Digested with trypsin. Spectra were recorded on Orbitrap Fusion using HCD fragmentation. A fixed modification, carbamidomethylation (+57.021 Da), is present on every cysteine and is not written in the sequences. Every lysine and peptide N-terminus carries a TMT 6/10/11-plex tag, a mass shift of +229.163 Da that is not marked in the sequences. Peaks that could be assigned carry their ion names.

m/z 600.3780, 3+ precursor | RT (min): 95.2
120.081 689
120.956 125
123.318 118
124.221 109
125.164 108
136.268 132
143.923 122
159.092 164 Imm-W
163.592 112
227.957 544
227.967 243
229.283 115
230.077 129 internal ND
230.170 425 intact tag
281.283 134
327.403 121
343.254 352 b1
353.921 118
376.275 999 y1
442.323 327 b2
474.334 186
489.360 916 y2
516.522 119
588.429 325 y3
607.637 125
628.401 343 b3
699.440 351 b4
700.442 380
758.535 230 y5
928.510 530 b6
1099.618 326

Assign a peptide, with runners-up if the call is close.
* IVWANDLGLVLK, high